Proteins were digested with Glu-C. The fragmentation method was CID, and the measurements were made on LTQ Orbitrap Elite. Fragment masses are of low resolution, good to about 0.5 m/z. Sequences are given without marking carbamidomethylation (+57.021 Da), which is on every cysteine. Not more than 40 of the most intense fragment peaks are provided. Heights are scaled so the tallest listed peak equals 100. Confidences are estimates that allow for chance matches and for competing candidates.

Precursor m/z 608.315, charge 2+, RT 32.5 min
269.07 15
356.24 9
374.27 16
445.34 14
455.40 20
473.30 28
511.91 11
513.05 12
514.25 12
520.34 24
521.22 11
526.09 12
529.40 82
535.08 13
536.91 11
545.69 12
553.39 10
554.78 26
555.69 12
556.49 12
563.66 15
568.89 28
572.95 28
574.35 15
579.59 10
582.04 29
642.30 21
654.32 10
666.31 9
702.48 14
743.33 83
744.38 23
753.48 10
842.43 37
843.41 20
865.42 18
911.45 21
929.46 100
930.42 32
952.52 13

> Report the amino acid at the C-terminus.
Alanine, symbol A.

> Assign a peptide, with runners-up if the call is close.
GTKSVTKYSSSA
ID confidence: secure

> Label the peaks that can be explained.
ion	m/z
y5	514.25
y6 +K	642.30
y7 +T	743.33
y8 +V	842.43
y9 +S	929.46
y10++ +K	529.40
b4	374.27
b5 +V	473.30
b6 +T	574.35
b7 +K	702.48
b8 +Y	865.42
b9 +S	952.52
y9-H2O	911.45
b3-H2O	269.07
b4-H2O	356.24
a5	445.34
b10++ or y10-H2O++	520.34
y7 isotope	744.38
y8 isotope	843.41
y9 isotope	930.42

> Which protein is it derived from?
Histone H2B-alpha (htb1, P04913), residues 114 to 125.

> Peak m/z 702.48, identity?
Assignment for m/z 702.48: b7, i.e. the first 7 residues (GTKSVTK), charge 1+.